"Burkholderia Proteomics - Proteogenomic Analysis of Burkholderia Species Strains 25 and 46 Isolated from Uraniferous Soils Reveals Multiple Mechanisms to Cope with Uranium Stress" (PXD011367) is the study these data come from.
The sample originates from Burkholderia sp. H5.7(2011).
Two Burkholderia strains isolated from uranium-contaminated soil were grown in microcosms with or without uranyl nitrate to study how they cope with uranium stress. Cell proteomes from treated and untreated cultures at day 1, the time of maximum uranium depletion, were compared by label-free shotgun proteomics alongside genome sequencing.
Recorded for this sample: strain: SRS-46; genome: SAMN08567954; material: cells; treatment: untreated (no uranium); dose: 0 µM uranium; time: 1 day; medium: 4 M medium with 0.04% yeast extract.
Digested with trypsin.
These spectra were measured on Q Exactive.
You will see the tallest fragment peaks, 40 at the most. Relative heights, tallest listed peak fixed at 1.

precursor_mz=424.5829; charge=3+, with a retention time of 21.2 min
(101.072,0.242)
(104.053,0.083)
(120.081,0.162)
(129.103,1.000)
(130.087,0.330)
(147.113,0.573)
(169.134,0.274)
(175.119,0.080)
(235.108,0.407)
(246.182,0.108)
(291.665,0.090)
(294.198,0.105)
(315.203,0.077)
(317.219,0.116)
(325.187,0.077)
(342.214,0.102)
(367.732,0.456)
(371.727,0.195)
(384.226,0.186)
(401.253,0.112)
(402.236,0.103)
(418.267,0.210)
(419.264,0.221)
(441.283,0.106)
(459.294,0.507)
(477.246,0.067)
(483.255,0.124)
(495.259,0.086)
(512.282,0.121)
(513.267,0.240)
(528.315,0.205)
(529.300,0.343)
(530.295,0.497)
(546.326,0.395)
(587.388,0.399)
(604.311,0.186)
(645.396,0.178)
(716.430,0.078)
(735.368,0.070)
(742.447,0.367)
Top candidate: KSVSQPVQTGIK
Estimated confidence: 0.50
Next best: KSVSQPVQTGLK 0.50
Mass alone cannot separate the I and L versions.
Ions assigned, taking the likeliest candidate: 129.103 y1-18; 147.113 y1; 530.295 b5; 546.326 y5; 742.447 y7; 529.300 y5-17; 130.087 y1-17; 101.072 Imm-Q; 513.267 b5-17; 418.267 y4; 528.315 y5-18; 371.727 y7^2; 384.226 b4-18; 645.396 y6; 483.255 internal PVQTG; 512.282 b5-18; 317.219 y3; 402.236 b4; 315.203 b3; 325.187 internal QPV